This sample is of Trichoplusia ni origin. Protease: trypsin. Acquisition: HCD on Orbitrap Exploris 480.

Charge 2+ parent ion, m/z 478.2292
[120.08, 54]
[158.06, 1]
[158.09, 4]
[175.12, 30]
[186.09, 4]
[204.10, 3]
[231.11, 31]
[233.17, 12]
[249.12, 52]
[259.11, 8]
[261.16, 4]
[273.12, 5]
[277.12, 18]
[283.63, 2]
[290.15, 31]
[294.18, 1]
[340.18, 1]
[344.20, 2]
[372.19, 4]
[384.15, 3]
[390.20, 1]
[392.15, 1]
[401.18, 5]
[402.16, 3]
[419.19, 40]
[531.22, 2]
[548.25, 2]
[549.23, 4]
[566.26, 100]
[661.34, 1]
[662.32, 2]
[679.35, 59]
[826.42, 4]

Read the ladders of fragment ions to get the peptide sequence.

Charge 2+ and m/z 478.2292 put the neutral mass of the precursor at 954.444 Da.

For the y series, read from the C-terminus and start from water plus a proton (19.018):
y1 175.12: +156.10 = R
y2 290.15: +115.03 = D
y3 419.19: +129.04 = E
y4 566.26: +147.07 = F
y5 679.35: +113.09 = L/I
y6 826.42: +147.07 = F
Intact peptide (MH+) less the final y ion: 129.03 = E

b ladder from the N-terminus, baseline proton = 1.007:
b2 277.12: +276.11 = perhaps E + F (order unknown)
b3 390.20: +113.08 = L/I

EFLFEDR, calculated mass 954.445 Da, is the peptide that was matched. The masses do not tell L from I, so that choice is not read from the ladders.

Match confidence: high, 99%
Peak annotations:
- 175.12: y(1)
- 290.15: y(2)
- 419.19: y(3)
- 566.26: y(4)
- 283.63: y(4) 2+
- 679.35: y(5)
- 340.18: y(5) 2+
- 826.42: y(6)
- 277.12: b(2)
- 390.20: b(3)
- 158.09: y(1)-NH3
- 273.12: y(2)-NH3
- 401.18: y(3)-H2O
- 402.16: y(3)-NH3
- 548.25: y(4)-H2O
- 549.23: y(4)-NH3
- 661.34: y(5)-H2O
- 662.32: y(5)-NH3
- 259.11: b(2)-H2O
- 372.19: b(3)-H2O
- 249.12: a(2)
- 233.17: int(FL-CO)
- 261.16: int(FL)
- 392.15: int(FED)
- 120.08: Imm-F